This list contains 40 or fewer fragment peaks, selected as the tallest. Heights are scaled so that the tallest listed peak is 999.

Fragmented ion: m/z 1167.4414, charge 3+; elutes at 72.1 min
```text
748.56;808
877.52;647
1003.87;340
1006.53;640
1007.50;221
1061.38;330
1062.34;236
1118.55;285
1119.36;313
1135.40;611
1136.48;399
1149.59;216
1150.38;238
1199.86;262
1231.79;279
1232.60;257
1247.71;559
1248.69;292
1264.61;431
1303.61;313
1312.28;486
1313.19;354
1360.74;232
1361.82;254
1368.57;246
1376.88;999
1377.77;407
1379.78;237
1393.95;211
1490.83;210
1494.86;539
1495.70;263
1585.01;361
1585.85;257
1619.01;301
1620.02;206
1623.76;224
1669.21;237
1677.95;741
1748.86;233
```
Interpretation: N[Deamidated]LKTEEEEEEEEEEEEDDEEEEGDDEGQK
Match probability: 80%
Alternative assignments: none of these (prob. 20%)
Measured neutral mass: 3499.302 Da
Explained peaks:
1376.88	b22²⁺
748.56	y7
1677.95	b28²⁺
877.52	y8
1006.53	y9
1494.86	y13
1264.61	y11
1585.01	b26²⁺
1003.87	b16²⁺
1061.38	b17²⁺
1119.36	b18²⁺
1303.61	b21-H2O²⁺
1118.55	y10-NH3
1495.70	y13 13C
1199.86	y20²⁺
1361.82	b11
1379.78	y12
1748.86	b14
1623.76	y14
1007.50	y9 13C
1490.83	b12

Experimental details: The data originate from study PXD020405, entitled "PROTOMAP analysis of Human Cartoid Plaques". Sample source (organism): Homo sapiens. Recorded for this sample: material: carotid atherosclerotic plaque tissue; clinical group: carotid atherosclerosis; method: SDS-PAGE in-gel tryptic digest, label-free LC-MS/MS; fraction: gel band 4. Peptides were produced with trypsin as the protease. Fragmentation technique: CID. Low-resolution MS/MS; allow 0.5 m/z on fragment masses.